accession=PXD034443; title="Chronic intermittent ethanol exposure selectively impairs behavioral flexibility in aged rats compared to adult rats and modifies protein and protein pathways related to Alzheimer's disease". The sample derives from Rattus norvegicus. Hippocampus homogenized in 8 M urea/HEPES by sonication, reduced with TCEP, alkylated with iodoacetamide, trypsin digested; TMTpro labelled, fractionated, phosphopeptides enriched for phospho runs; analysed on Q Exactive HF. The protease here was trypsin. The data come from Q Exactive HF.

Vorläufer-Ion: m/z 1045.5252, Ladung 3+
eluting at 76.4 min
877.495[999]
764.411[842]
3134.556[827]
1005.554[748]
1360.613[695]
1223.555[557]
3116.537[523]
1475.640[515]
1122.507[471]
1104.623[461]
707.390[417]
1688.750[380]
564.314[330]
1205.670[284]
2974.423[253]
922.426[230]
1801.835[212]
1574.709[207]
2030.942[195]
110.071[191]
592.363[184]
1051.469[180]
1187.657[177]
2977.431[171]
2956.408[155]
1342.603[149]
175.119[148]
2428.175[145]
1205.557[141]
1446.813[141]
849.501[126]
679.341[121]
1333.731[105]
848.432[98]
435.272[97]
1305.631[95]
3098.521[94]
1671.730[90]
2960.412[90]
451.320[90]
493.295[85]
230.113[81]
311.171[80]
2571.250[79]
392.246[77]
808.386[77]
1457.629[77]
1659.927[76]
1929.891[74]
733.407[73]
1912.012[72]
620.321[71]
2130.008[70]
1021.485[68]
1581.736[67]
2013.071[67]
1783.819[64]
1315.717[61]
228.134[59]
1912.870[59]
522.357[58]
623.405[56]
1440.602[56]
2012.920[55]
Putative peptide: [TMTpro]-STVDGLQVTQLNVDHTAENEDELFR, probability 0.99
Calculated mass: 3133.5488 Da
Mass error: +1.6 ppm
Explained intensity: 84%
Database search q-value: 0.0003
Peak identities: b6 877.495, b5 764.411, prec 3134.556, b7 1005.554, y11 1360.613, y10 1223.555, y12 1475.640, y9 1122.507, b8 1104.623, b4 707.390, y14 1688.750, y4 564.314, b9 1205.670, y7 922.426, y15 1801.835, y13 1574.709, y17 2030.942, imm H 110.071, b3 592.363, y8 1051.469, b9-H2O 1187.657, y11-H2O 1342.603, y1 175.119, y21 2428.175, b11 1446.813, a6 849.501, y5 679.341, b10 1333.731, y3 435.272, y14-NH3 1671.730, b2 493.295, int TQ 230.113, b21 2571.250, b1 392.246, y6 808.386, y12-H2O 1457.629, b13 1659.927, y16 1929.891, b15 1912.012, y18 2130.008, b16 2013.071, y15-H2O 1783.819, b10-H2O 1315.717, int QV 228.134, y16-NH3 1912.870, y17-H2O 2012.920